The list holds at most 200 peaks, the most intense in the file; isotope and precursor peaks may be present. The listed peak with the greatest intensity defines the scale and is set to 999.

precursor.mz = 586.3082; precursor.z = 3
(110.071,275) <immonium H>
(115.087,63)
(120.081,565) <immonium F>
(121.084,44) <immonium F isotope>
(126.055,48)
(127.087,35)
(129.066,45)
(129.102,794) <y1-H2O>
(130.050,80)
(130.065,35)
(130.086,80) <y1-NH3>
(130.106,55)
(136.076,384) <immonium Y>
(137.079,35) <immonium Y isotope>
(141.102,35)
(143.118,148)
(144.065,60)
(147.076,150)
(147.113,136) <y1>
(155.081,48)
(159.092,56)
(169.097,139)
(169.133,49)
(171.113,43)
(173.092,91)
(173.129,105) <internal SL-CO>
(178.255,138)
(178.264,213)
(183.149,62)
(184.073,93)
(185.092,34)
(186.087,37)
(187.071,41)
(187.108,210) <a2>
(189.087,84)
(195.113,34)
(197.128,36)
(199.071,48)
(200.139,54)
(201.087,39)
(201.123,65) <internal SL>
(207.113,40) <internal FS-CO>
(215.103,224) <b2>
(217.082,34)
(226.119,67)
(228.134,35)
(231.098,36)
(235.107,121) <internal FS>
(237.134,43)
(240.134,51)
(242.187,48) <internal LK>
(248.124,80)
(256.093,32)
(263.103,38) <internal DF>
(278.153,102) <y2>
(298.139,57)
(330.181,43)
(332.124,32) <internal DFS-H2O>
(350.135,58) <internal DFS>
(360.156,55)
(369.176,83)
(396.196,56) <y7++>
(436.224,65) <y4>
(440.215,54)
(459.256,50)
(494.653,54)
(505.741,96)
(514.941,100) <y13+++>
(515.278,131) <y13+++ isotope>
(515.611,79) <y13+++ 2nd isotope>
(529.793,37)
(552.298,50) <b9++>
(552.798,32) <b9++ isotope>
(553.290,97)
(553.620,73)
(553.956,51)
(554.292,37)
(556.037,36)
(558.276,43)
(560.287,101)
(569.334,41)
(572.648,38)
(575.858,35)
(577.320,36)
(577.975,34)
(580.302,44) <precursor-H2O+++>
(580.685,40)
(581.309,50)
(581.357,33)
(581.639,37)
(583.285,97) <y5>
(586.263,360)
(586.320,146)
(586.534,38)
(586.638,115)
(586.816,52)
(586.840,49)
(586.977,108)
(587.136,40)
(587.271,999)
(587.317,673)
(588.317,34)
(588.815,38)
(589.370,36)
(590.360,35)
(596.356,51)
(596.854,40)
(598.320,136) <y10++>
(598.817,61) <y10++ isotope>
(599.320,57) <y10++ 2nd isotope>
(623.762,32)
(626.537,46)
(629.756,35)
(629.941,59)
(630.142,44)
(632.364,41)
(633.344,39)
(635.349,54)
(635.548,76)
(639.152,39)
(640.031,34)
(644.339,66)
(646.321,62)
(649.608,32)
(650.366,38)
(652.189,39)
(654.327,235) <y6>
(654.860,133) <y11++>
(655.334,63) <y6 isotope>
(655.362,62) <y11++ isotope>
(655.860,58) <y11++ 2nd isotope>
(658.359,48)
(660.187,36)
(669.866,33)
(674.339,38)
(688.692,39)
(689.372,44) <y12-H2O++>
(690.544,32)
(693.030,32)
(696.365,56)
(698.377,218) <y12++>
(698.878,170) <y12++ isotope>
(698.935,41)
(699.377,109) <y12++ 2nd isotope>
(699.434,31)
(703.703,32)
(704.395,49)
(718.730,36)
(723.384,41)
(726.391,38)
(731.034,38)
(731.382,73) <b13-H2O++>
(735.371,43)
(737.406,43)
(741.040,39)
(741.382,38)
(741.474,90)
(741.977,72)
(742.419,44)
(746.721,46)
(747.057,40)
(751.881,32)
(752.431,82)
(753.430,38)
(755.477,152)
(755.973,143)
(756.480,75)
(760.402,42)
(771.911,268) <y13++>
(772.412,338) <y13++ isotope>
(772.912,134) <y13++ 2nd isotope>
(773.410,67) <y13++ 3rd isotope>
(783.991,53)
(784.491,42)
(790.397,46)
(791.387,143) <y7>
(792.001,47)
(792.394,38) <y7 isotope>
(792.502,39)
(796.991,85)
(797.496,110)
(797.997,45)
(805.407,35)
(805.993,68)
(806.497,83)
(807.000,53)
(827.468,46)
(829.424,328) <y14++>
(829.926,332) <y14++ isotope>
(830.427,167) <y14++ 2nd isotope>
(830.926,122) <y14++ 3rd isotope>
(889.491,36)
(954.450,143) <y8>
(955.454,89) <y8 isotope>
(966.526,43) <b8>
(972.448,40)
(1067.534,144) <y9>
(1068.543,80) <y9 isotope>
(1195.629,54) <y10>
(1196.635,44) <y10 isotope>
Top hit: VDFSLKLYHAFSAMK (0.99)
PTMs: none
Elemental formula: C83H125N19O21S
Precursor error: +0.5 ppm
Backbone bonds with an ion: 13 of 14
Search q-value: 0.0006
From protein: Plasma protease C1 inhibitor (SERPING1, P05155)
Observed mass: 1755.903 Da

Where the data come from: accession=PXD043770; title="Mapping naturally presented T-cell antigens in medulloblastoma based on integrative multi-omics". Sample organism: Homo sapiens. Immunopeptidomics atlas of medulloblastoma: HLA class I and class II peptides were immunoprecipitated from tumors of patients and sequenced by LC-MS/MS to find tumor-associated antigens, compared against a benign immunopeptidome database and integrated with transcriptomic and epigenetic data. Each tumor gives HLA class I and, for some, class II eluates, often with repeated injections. Conditions of this sample: material: brain tumor tissue; clinical group: medulloblastoma; extract: HLA class II immunoprecipitation (Tü39 and L243). Proteolytic digestion was not part of the sample preparation. MS instrument: Orbitrap Fusion Lumos | fragmentation: HCD.